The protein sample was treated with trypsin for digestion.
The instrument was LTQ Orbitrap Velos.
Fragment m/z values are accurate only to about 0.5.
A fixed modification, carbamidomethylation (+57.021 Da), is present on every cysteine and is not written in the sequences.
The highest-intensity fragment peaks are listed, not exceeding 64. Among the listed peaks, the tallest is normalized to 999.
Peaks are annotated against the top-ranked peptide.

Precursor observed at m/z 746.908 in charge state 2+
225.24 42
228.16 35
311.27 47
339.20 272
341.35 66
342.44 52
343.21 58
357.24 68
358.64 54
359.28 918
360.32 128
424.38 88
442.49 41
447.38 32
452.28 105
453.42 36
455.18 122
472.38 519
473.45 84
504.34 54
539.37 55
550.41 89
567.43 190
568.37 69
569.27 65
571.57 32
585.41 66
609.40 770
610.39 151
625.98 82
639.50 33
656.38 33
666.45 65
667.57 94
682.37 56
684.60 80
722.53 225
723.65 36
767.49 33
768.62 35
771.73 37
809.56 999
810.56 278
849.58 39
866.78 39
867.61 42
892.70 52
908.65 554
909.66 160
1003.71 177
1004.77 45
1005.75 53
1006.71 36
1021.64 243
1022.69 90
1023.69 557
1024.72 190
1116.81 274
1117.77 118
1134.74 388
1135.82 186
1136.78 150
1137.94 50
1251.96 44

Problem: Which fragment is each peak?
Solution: 359.28 -> y3 +PSR, 472.38 -> y4 +L, 609.40 -> y5 +H, 722.53 -> y6 +I, 809.56 -> y7 +S, 908.65 -> y8 +V, 1023.69 -> y9 +D, 1136.78 -> y10 +L, 625.98 -> y11++ +N, 357.24 -> b3 +ELN, 585.41 -> b5 +LD, 1021.64 -> b9, 1134.74 -> b10 +L, 341.35 -> y3-H2O, 1005.75 -> y9-H2O, 225.24 -> b2-H2O, 339.20 -> b3-H2O, 452.28 -> b4-H2O, 567.43 -> b5-H2O, 666.45 -> b6-H2O, 867.61 -> b8-NH3, 1003.71 -> b9-H2O, 1116.81 -> b10-H2O, 442.49 -> a4, 360.32 -> y3 isotope, 473.45 -> y4 isotope, 610.39 -> y5 isotope, 723.65 -> y6 isotope, 810.56 -> y7 isotope, 909.66 -> y8 isotope, 1004.77 -> b9-H2O isotope, 1022.69 -> b9 isotope, 1024.72 -> y9 isotope, 1117.77 -> b10-H2O isotope, 1135.82 -> b10 isotope, 1137.94 -> y10 isotope

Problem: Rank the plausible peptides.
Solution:
#1 ELNLDVSIHLPSR (99%)

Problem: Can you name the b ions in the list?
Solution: b3, b5, b9 and b10.

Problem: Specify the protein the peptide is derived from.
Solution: Complement C3 (JEQ12_016412, A0A836AC75), residues 1265 to 1277 (other genes whose proteins hold it: 3).